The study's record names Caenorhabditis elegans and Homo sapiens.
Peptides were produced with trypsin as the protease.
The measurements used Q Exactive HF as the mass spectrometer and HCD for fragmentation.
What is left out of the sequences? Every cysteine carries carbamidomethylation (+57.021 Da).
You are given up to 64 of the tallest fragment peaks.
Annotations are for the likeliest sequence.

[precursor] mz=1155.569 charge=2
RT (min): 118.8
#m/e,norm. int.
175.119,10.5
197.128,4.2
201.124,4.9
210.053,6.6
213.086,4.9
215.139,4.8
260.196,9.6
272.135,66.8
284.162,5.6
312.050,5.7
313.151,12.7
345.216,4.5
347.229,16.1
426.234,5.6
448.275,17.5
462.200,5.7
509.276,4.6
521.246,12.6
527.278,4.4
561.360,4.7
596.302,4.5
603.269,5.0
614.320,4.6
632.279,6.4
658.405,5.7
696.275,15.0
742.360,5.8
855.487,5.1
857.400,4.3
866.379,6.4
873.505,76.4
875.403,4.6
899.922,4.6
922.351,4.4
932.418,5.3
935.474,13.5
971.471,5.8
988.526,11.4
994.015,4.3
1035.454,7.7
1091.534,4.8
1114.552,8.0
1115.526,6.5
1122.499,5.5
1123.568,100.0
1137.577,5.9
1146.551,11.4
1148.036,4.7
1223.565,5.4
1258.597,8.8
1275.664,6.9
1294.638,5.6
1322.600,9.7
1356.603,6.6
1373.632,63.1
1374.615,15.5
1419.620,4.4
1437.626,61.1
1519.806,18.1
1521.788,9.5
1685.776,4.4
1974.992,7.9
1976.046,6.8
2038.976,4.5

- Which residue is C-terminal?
  Lysine, written K.

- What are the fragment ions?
  260.196 y2, 347.229 y3, 448.275 y4, 561.360 y5, 873.505 y8, 988.526 y9, 1275.664 y12, 2038.976 y18, 272.135 b2, 696.275 b5, 1035.454 b8, 1122.499 b9, 1322.600 b11, 1437.626 b12, 855.487 y8-18, 1974.992 y18-64, 632.279 b5-64, 603.269 b10-18(2+), 1258.597 b11-64, 1373.632 b12-64, 1419.620 b12-18, 1685.776 b15-64, 866.379 b15-18(2+), 1123.568 parent-64(2+), 1146.551 parent-18(2+), 197.128 internal LT-18, 201.124 internal IS, 213.086 internal DP, 215.139 internal LT, 313.151 internal PSQ, 426.234 internal PSQL, 527.278 internal PSQLT

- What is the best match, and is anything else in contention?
  RDNYM(+15.99)PEISTVDPSQLTSIK (0.99)

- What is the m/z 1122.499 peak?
  It is b9 at m/z 1122.499: the first 9 residues (RDNYMPEIS), charge 1+.